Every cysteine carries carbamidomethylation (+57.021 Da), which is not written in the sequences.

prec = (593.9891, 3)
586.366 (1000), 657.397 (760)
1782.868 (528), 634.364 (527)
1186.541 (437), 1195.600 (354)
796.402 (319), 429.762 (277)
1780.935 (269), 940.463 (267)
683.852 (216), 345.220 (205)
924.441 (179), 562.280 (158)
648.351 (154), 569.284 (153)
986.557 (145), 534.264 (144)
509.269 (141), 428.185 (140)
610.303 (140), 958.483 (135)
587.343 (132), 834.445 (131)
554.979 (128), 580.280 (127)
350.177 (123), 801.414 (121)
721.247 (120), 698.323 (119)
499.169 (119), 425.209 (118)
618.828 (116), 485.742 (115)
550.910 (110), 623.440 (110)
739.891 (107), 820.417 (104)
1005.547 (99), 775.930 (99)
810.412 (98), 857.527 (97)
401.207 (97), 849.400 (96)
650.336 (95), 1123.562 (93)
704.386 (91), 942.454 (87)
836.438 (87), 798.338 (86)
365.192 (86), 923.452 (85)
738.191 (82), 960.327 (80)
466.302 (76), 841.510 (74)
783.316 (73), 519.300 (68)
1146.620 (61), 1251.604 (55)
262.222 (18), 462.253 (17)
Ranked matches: {"AHIAQLCEK(+72.02)AGLLQR": "40%"}
Fragment annotation: [(562.28, "b9^2"), (586.37, "y5"), (634.36, "b6"), (657.40, "y6"), (857.53, "y7"), (923.45, "b8"), (986.56, "y8"), (1123.56, "b9"), (1251.60, "b11")]

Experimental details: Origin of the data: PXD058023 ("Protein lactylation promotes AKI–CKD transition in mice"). In terms of species, the sample is from Mus musculus. The study asks whether protein lactylation drives the transition from acute kidney injury to chronic kidney disease in mice. Severe and moderate ischemic AKI models (35 or 25 min bilateral renal ischemia) were compared, and the lactylome of kidney tissue was profiled over time after injury. Sample conditions: material: kidney. Digestion enzyme: trypsin. Acquisition instrument: timsTOF Pro. Multiply charged fragments may be listed at their singly charged m/z, since the data were charge-deconvoluted.